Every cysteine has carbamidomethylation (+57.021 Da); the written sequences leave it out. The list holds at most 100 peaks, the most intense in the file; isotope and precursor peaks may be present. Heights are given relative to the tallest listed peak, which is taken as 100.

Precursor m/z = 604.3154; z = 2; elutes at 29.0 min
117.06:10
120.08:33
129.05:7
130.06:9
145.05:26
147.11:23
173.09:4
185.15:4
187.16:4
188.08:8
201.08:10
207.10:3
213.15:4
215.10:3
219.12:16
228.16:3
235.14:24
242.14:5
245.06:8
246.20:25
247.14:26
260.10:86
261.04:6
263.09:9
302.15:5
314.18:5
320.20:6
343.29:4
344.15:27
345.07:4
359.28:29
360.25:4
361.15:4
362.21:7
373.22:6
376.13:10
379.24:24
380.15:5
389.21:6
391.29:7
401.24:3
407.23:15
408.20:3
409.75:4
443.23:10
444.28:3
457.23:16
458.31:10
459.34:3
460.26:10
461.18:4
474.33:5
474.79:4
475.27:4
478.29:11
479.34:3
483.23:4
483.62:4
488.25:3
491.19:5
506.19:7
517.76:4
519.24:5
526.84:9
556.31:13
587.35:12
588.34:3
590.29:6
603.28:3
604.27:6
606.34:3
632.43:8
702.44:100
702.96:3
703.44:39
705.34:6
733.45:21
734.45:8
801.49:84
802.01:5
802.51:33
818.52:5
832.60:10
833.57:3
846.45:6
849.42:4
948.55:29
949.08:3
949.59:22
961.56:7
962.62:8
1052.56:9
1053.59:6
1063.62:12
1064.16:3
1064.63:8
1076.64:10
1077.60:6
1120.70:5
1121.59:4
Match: SGDFVDEVIVK 0.99
Calculated monoisotopic mass: 1206.6132 Da | Precursor error: +2.5 ppm | Matched intensity: 51% | Cleavages seen: 10 of 10 | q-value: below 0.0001 | Protein: Sulfate adenylyltransferase (sat, A9A541) | Position in protein: 223-233 | Neutral mass: 1206.616 Da | Order taken from the database: none
Explained peaks: {"147.11": "y1", "246.20": "y2", "359.28": "y3", "458.31": "y4", "587.35": "y5", "702.44": "y6", "801.49": "y7", "401.24": "y7++", "948.55": "y8", "474.79": "y8++", "1063.62": "y9", "1120.70": "y10", "145.05": "b2", "260.10": "b3", "407.23": "b4", "506.19": "b5", "849.42": "b8", "130.06": "y1-NH3", "228.16": "y2-H2O", "242.14": "b3-H2O", "389.21": "b4-H2O", "488.25": "b5-H2O", "117.06": "a2", "379.24": "a4", "478.29": "a5", "120.08": "imm. F", "360.25": "y3 isotope", "408.20": "b4 isotope", "459.34": "y4 isotope", "588.34": "y5 isotope", "1121.59": "y10 isotope"}

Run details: Sample organism: Nitrosopumilus maritimus SCM1. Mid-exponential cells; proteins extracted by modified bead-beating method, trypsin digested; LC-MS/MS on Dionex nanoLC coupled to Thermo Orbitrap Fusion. Sample conditions: strain: SCM1; material: whole cells; medium: trace metal clean medium with 1 mM ammonia. enzyme=trypsin. Spectra were acquired on Orbitrap Fusion. Fragment tolerance: 0.5 m/z.